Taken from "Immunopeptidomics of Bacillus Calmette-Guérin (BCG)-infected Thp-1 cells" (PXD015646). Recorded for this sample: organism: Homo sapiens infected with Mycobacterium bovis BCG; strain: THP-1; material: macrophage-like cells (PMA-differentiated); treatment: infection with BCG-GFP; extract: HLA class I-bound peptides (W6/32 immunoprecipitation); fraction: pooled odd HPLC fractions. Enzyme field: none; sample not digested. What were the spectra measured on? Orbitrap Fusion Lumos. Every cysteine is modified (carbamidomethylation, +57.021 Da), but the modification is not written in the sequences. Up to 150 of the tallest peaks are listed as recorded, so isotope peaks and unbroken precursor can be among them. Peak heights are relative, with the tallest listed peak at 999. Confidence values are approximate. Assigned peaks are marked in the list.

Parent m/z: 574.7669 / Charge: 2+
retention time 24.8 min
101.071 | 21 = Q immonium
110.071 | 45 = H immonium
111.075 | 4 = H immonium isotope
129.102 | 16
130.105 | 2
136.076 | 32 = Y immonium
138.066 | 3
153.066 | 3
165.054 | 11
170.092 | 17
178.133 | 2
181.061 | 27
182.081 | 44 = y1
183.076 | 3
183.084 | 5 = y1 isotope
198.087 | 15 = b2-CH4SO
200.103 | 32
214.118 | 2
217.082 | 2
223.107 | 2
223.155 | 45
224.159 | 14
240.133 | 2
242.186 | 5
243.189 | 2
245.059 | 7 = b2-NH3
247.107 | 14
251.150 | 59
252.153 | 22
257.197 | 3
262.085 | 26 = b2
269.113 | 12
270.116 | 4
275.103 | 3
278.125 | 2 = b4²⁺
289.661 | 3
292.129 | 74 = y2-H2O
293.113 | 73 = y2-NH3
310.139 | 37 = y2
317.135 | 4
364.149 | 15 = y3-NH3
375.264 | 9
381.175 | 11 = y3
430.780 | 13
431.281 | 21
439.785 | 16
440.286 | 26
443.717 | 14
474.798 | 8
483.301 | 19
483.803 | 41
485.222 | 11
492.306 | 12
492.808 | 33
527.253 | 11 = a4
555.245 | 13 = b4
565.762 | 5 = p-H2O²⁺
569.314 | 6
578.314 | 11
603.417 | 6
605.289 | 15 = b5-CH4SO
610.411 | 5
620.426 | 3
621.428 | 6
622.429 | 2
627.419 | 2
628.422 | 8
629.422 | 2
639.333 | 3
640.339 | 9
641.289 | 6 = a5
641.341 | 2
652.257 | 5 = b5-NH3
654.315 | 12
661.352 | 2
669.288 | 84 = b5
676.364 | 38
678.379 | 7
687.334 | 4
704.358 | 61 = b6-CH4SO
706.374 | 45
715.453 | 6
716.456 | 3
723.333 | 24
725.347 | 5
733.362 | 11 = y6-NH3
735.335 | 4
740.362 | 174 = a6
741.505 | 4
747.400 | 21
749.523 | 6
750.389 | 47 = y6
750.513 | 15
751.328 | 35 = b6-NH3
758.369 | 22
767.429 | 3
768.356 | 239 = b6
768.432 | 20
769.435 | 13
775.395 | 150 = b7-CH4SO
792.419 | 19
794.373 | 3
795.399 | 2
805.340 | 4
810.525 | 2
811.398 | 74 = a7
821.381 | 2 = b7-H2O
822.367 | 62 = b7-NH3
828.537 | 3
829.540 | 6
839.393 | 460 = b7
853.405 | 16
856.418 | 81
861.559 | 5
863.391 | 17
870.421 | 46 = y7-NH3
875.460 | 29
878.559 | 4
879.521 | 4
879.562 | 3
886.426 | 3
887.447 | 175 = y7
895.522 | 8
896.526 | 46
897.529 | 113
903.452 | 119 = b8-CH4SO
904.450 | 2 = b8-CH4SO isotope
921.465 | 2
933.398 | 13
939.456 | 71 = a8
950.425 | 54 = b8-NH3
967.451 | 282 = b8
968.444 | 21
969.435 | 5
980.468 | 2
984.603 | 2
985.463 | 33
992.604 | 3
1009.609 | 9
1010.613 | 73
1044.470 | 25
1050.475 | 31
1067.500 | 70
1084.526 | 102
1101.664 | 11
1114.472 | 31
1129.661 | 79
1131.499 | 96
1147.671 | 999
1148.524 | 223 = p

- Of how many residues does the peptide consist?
  It contains 9 residues.

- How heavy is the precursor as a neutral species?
  1147.519 Da = 2 × (m/z − 1.00728).

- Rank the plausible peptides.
  1. NM[+15.9949]HRNVAQY (confidence 99%)
Looks chimeric with: HLKKLKESY/2 at m/z 573.34, with 251.150 b2, 269.113 y2, 620.426 b5, 639.333 y5, 767.429 y6, 895.522 y7